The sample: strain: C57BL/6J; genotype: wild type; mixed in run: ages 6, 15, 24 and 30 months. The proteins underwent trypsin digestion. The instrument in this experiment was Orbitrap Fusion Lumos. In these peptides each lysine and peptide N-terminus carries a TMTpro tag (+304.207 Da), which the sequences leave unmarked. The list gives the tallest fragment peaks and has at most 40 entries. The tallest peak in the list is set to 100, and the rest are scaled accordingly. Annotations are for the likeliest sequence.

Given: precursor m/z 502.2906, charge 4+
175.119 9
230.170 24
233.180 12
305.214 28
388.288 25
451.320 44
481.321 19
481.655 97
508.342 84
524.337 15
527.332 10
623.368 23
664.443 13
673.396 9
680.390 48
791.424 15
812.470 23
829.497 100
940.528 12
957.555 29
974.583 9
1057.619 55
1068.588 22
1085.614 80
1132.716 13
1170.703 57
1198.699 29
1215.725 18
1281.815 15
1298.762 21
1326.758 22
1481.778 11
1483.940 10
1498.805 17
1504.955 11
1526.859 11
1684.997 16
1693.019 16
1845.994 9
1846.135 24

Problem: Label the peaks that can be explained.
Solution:
y1 +K: 451.32
y2 +G: 508.34
y3 +D: 623.37
y4 +G: 680.39
b4: 829.50
b5 +Q: 957.56
b6 +Q: 1085.61
b7 +L: 1198.70
b8 +Q: 1326.76
b10 +GD: 1498.81
y5-NH3: 791.42
b4-NH3: 812.47
b5-NH3: 940.53
b6-NH3: 1068.59
b10-NH3: 1481.78
a6: 1057.62
a7: 1170.70
a8: 1298.76
cleaved tag: 305.21

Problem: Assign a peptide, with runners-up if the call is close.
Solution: {"RRPDQQLQGDGK": "99%"}

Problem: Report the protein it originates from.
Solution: SERPINE1 mRNA-binding protein 1 (Serbp1, Q9CY58), residues 111 to 122.

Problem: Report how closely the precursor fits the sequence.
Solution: Compared with the calculated m/z (502.2901), the error amounts to +0.9 ppm.

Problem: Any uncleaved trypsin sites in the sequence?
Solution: 1 altogether: after R1.